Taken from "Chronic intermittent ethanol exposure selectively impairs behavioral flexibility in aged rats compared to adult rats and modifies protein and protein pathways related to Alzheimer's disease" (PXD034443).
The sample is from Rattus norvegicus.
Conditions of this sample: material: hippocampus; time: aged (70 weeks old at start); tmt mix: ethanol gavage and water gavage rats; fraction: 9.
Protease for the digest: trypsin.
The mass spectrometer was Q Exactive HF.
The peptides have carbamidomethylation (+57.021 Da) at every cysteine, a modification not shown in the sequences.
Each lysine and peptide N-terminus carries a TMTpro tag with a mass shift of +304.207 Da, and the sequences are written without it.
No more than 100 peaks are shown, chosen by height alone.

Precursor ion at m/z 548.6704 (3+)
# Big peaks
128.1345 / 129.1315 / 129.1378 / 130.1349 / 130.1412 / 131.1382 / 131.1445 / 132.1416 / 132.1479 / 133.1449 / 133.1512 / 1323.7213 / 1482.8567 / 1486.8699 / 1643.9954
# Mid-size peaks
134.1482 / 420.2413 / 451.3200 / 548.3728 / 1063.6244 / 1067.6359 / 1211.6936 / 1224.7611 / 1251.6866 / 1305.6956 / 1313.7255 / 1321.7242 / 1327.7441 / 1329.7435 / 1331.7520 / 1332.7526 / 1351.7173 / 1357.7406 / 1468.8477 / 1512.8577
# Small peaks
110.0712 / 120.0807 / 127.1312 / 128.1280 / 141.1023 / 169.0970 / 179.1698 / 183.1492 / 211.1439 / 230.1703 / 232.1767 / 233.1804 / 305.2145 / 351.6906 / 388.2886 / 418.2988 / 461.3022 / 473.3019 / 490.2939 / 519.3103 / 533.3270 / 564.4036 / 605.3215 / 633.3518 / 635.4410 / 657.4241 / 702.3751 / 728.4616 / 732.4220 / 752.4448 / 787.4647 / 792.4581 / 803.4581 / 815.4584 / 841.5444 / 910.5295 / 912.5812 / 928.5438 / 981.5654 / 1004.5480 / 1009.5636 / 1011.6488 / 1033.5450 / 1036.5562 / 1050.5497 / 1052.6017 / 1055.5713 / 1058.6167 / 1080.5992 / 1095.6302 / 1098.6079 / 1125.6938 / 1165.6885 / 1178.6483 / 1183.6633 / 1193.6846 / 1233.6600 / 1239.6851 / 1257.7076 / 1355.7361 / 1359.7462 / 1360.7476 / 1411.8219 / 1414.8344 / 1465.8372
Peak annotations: nothing assigned
Top hit: none found
Neutral mass: 1642.989 Da